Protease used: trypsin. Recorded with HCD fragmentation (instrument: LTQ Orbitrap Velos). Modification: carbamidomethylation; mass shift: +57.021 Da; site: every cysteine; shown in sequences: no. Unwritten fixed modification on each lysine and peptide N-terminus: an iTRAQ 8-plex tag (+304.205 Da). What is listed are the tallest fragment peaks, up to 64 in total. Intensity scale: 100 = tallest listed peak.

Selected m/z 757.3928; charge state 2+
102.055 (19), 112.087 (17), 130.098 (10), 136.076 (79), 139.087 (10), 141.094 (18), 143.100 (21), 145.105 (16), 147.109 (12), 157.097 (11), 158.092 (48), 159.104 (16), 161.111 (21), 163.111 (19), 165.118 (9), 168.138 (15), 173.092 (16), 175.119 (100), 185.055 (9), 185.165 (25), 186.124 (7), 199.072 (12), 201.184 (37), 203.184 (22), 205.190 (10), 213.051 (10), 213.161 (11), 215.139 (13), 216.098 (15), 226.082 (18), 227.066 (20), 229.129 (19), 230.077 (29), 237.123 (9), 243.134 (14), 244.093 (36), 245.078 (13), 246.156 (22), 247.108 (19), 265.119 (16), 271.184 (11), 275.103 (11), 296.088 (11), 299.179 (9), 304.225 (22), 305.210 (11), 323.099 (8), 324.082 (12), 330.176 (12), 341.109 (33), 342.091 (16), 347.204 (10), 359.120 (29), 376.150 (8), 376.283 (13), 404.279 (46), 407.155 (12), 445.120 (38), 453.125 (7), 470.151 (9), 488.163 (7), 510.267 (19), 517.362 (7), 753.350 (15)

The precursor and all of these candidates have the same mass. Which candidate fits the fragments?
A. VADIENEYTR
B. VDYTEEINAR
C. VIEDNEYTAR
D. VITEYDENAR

Pick C, VIEDNEYTAR.

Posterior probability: 0.99
Identified fragments: 175.119 y1; 246.156 y2; 347.204 y3; 510.267 y4; 753.350 y6; 404.279 b1; 517.362 b2; 158.092 y1-NH3; 229.129 y2-NH3; 330.176 y3-NH3; 376.283 a1; 341.109 int. EDN-H2O; 359.120 int. EDN; 407.155 int. NEY; 488.163 int. EDNE; 102.055 immonium E; 112.087 immonium R-NH3; 136.076 immonium Y; 305.210 tag ion